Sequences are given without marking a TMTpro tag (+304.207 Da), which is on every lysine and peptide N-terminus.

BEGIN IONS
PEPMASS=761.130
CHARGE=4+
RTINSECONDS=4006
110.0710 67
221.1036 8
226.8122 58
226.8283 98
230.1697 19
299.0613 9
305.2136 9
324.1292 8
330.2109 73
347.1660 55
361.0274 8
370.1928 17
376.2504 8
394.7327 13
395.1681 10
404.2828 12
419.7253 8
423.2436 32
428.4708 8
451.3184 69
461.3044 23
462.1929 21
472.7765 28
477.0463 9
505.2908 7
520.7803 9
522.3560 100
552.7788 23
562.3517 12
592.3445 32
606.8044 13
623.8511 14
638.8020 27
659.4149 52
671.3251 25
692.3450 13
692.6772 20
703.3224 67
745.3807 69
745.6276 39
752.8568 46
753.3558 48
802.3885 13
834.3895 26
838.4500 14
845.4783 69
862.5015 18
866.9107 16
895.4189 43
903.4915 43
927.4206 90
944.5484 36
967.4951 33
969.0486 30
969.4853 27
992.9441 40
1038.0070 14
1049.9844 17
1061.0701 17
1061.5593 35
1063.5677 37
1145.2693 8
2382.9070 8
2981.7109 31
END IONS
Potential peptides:
  GVMM[Oxidation]VEHGDEVYEGMIVGEHAK, near certain
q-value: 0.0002
Species: Bdellovibrio bacteriovorus
Precursor neutral mass: 3040.491 Da
Identified fragments: 110.0710 = Imm-H, 305.2136 = tag ion, 324.1292 = EHG internal, 330.2109 = y3^2+, 394.7327 = y4^2+, 395.1681 = GEHA internal, 423.2436 = y5^2+, 451.3184 = y1, 461.3044 = b2, 472.7765 = y6^2+, 522.3560 = y2, 552.7788 = b7^2+, 592.3445 = b3, 638.8020 = b9^2+, 659.4149 = y3, 692.3450 = y16^3+, 692.6772 = y16^3+ M+1, 703.3224 = b10^2+, 752.8568 = b11^2+, 753.3558 = b11^2+ M+1, 834.3895 = b12^2+, 838.4500 = b5, 845.4783 = y5, 903.4915 = b6-CH4SO, 927.4206 = b14^2+, 944.5484 = y6, 967.4951 = b6, 969.4853 = y15^2+, 992.9441 = b15^2+, 1038.0070 = y16^2+

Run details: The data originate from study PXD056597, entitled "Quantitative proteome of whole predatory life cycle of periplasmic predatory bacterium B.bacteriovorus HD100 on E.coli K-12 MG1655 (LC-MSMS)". The sample was obtained from Bdellovibrio bacteriovorus HD100. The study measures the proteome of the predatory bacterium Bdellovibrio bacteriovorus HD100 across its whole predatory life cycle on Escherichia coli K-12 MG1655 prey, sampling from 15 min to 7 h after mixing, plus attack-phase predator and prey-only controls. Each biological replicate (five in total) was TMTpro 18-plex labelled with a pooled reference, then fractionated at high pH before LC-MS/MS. Experimental condition: strain: HD100 and K-12 MG1655; material: cell pellet; genotype: wild type; medium: Ca/HEPES buffer. Proteolysis: trypsin. Recorded on Orbitrap Fusion Lumos.